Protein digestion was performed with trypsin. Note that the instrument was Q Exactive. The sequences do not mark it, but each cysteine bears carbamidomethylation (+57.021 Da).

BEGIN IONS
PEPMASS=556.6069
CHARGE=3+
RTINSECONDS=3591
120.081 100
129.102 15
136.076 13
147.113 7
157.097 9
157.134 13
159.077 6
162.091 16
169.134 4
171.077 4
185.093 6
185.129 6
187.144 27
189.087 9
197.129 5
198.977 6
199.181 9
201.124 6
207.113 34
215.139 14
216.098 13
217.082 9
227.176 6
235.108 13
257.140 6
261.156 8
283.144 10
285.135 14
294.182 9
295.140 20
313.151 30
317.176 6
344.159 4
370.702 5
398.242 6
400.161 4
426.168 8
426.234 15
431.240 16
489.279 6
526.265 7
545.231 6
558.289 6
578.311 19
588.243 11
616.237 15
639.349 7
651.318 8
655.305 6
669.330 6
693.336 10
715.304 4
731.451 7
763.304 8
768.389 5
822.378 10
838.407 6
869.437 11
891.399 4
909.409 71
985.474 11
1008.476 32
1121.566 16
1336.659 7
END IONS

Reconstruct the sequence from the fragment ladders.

Precursor record: m/z 556.6069 | charge 3+ | neutral mass 1666.799 Da.

In the y series, reading runs from the C-terminus and begins at water plus a proton (19.018):
y1 147.113: +128.095 = K
y2 294.182: +147.069 = F
y3 431.240: +137.058 = H
y4 578.311: +147.071 = F
y5 693.336: +115.025 = D
y6 822.378: +129.042 = E
y7 909.409: +87.031 = S
y8 1008.476: +99.067 = V
y9 1121.566: +113.090 = L/I
y11 1336.659: +215.093 = tentatively N + T, or Q + S, order unknown
The last y ion falls 331.15 short of MH+, which corresponds to a gap (residues unknown)

From these steps alone: [331.15][215.093]LVSEDFHFK. Leu and Ile weigh the same, so both are written L.

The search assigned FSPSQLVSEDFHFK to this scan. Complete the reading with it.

- FSP: calculated 331.153, observed 331.15
- SQ: calculated 215.091, observed 215.093
Total: 1666.799 Da calculated, 1666.799 Da from the precursor.

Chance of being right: 99%
What each peak is: {"120.081": "F immonium", "129.102": "y1-H2O+", "147.113": "y1+", "157.097": "int. SP-CO", "185.093": "int. SP", "189.087": "int. SE-CO", "207.113": "a2+", "216.098": "int. SQ", "217.082": "int. SE", "235.108": "b2+", "257.140": "int. FH-CO", "285.135": "int. FH", "294.182": "y2+", "295.140": "int. PSQ-H2O", "313.151": "int. PSQ", "400.161": "int. DFH", "426.234": "int. PSQL", "431.240": "y3+", "578.311": "y4+", "693.336": "y5+", "822.378": "y6+", "891.399": "y7-H2O+", "909.409": "y7+", "1008.476": "y8+", "1121.566": "y9+", "1336.659": "y11+"}